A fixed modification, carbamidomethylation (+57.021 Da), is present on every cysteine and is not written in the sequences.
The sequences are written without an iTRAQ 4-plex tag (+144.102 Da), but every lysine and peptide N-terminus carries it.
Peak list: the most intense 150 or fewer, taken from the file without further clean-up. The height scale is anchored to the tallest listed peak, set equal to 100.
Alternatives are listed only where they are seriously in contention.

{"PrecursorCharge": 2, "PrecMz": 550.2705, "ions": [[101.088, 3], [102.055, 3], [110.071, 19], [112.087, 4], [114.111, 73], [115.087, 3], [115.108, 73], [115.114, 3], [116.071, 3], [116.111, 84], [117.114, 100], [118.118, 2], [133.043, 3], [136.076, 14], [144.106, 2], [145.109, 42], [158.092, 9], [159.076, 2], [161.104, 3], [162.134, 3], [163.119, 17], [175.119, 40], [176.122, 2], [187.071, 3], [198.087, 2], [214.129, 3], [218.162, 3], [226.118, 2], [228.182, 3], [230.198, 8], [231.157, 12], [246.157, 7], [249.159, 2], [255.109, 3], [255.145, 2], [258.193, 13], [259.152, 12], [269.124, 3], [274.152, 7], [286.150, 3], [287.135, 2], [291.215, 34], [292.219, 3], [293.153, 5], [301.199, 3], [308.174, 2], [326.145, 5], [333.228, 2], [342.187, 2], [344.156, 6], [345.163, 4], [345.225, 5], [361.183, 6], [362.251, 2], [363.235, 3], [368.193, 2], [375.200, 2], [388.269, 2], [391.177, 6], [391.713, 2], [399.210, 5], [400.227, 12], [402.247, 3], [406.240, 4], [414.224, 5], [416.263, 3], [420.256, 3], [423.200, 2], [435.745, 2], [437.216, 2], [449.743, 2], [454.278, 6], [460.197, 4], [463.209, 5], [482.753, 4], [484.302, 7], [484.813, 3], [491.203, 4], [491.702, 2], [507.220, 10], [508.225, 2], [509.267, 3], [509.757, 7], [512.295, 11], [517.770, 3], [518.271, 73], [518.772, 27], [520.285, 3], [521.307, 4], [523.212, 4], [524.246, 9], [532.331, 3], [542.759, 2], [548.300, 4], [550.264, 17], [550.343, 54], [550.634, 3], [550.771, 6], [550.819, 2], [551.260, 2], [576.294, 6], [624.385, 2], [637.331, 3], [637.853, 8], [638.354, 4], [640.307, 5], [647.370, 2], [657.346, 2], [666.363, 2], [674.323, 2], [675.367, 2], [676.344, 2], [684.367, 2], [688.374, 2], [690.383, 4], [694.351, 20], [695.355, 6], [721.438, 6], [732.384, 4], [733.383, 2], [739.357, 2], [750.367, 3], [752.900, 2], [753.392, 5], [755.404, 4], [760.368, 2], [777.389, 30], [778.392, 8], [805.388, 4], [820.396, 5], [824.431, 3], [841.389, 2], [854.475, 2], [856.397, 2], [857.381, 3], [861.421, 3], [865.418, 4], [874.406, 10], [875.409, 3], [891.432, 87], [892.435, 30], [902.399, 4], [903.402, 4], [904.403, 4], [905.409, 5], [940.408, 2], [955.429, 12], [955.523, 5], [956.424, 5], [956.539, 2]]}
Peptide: NM(ox)GLYGER (prob. 0.99)
Formula: C43[13C]3H74N13[15N]O15S | Matched intensity: 53% | Bonds covered: 6 of 7 | Precursor neutral mass: 1098.526 Da | Order not shown by the fragments: G6-E7
Peak identities: {"117.11": "tag reporter", "116.11": "tag reporter", "115.11": "tag reporter", "114.11": "tag reporter", "518.27": "parent-CH4SO^2", "145.11": "tag ion", "175.12": "y1", "777.39": "y7-CH4SO", "518.77": "parent-CH4SO^2 13C", "694.35": "y6", "136.08": "imm Y", "259.15": "b1", "231.16": "a1", "512.30": "b4-CH4SO", "507.22": "y4-NH3", "524.25": "y4", "158.09": "y1-NH3", "778.39": "y7-CH4SO 13C", "695.36": "y6 13C", "576.29": "b4", "344.16": "y3-NH3", "361.18": "y3", "399.21": "b3-CH4SO", "463.21": "b3", "112.09": "imm R-NH3", "732.38": "b6-CH4SO", "548.30": "a4", "637.33": "y5", "286.15": "y2-H2O", "115.11": "tag reporter", "102.06": "imm E", "861.42": "b7-CH4SO", "841.39": "y7", "739.36": "b5", "176.12": "y1 13C", "676.34": "y6-H2O", "287.14": "y2-NH3", "342.19": "b2-CH4SO", "508.23": "y4-NH3 13C", "118.12": "tag reporter 13C", "733.38": "b6-CH4SO 13C"}

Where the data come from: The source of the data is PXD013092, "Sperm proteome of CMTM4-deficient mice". Sample origin: Mus musculus. Sample details: material: sperm; itraq mix: Cmtm4 knockout and wild type. Proteolysis was carried out with trypsin. The measurements were made on Q Exactive.